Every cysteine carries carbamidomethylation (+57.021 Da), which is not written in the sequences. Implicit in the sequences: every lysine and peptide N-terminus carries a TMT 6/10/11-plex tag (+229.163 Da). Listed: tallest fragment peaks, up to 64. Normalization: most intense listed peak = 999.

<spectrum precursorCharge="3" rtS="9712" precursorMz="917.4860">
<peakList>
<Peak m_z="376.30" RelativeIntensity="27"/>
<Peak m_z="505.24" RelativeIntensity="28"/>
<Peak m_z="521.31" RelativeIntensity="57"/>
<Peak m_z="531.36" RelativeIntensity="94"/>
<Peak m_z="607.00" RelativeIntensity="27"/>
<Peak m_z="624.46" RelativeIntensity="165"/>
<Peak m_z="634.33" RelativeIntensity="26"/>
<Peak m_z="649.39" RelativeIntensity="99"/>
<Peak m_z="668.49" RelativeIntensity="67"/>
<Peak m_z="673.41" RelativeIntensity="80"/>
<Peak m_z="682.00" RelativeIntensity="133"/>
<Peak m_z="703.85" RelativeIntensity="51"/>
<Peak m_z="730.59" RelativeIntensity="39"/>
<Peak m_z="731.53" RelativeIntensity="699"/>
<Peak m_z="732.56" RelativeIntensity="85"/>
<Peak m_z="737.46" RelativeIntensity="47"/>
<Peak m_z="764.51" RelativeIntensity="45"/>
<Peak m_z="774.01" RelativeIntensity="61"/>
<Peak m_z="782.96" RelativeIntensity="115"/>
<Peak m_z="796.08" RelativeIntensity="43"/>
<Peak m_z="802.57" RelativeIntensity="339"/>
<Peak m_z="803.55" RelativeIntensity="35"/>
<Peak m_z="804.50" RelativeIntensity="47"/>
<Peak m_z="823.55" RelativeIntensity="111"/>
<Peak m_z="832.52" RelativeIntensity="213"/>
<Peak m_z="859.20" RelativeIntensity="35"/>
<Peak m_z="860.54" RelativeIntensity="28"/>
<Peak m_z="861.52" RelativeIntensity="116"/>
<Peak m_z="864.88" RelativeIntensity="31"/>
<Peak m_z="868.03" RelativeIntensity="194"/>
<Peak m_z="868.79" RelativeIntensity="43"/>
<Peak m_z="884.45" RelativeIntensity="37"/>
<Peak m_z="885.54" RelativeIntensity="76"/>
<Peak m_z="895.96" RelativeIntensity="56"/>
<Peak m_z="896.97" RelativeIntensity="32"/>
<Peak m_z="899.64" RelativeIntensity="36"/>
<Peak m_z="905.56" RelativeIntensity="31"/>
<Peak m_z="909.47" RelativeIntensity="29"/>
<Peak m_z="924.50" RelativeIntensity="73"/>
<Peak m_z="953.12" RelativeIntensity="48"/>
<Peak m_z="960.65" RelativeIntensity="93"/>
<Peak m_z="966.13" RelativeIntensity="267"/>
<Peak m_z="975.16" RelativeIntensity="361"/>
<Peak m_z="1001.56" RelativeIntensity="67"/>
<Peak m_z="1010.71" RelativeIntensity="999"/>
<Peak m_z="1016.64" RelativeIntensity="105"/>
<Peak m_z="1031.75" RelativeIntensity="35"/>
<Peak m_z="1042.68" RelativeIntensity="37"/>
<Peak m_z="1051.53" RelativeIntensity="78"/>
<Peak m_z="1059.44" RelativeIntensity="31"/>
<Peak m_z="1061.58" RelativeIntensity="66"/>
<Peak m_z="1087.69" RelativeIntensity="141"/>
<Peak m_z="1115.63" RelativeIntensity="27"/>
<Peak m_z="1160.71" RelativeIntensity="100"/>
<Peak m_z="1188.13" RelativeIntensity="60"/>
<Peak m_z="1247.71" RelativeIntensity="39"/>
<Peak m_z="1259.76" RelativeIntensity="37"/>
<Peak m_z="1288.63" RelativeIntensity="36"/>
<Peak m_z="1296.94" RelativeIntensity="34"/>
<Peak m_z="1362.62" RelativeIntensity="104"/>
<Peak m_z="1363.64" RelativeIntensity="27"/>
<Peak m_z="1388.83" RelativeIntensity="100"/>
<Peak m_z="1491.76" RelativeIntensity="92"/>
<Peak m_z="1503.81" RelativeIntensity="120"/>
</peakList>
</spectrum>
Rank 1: GRDDCLLFEAGTVATLAPEEK - confident, 99%
PTMs: only the fixed ones
Formula: C114[13C]8H198N28[15N]2O39S
Calculated monoisotopic mass: 2749.4362 Da
Cleavages seen: 11 of 20
Source protein: Synaptojanin-2 (SYNJ2, O15056)
Organism: Homo sapiens
Precursor neutral mass: 2749.436 Da
Fragment assignments: b17++ = 1010.71 | y4 = 731.53 | b16++ = 975.16 | y5 = 802.57 | b16-H2O++ = 966.13 | b13++ = 832.52 | b14++ = 868.03 | y8 = 1087.69 | b12++ = 782.96 | b13-H2O++ = 823.55 | y7 = 1016.64 | b10-H2O = 1388.83 | b4 = 673.41 | b9++ = 668.49 | b17-H2O++ = 1001.56 | b12-H2O++ = 774.01 | b20++ = 1188.13 | b10++ = 703.85 | y5 isotope = 803.55 | b15-H2O++ = 909.47 | y2 = 505.24 | y1 = 376.30 | y3 = 634.33

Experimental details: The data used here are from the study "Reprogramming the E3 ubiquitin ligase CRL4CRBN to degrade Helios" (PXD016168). The specimen is from Homo sapiens. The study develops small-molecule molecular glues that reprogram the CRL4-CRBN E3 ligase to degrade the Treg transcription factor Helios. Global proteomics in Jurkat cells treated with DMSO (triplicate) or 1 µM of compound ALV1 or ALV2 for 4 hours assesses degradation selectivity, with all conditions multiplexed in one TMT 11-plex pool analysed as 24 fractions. Experimental condition: run type: fraction series; strain: Jurkat; material: cells; health: T-cell acute lymphoblastic leukemia cell line; time: 4 hours; tmt channels: vehicle (DMSO) x3, ALV1 1 µM, ALV2 1 µM; fraction: 11. Digested with trypsin. Mass spectrometer: Orbitrap Fusion Lumos. Fragmentation method: CID. Fragment tolerance: 0.5 m/z.